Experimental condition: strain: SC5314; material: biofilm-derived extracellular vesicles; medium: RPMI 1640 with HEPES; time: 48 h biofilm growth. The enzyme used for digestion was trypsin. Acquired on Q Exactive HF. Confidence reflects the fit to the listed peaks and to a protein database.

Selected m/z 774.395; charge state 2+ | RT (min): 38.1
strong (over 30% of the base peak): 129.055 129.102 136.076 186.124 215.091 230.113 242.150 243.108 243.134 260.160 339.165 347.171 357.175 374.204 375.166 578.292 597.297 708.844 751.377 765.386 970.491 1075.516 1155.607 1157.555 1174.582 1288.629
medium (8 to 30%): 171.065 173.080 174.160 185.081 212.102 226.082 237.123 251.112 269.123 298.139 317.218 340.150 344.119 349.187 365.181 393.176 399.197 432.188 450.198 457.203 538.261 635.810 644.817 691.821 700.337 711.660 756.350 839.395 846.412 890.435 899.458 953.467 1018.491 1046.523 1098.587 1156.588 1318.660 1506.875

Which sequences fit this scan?
GATYGKPTNQGVNQL (0.99)

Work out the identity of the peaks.
260.160 is y2; 374.204 is y3; 970.491 is y9; 1098.587 is y10; 1155.607 is y11; 230.113 is b3; 393.176 is b4; 450.198 is b5; 578.292 is b6; 890.435 is b9; 1018.491 is b10; 1075.516 is b11; 538.261 is b11^2; 1174.582 is b12; 1288.629 is b13; 644.817 is b13^2; 708.844 is b14^2; 242.150 is y2-18; 243.134 is y2-17; 357.175 is y3-17; 953.467 is y9-17; 212.102 is b3-18; 375.166 is b4-18; 432.188 is b5-18; 1157.555 is b12-17; 635.810 is b13-18^2; 700.337 is b14-17^2; 365.181 is a4; 765.386 is p-18^2; 186.124 is internal-GK; 243.108 is internal-NQ; 349.187 is internal-YGK; 399.197 is internal-NQGV; 597.297 is internal-PTNQGV; 136.076 is immonium Y

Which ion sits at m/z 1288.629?
The ion observed at m/z 1288.629 is b13. It represents the first 13 residues (GATYGKPTNQGVN), charge 1+.

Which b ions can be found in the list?
b3, b4, b5, b6, b9, b10, b11, b12, b13 and b14.

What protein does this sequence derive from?
Large ribosomal subunit protein eL15 (RPL15A, Q5A6R1), residues 78 to 92.

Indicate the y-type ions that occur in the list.
y2, y3, y9, y10 and y11.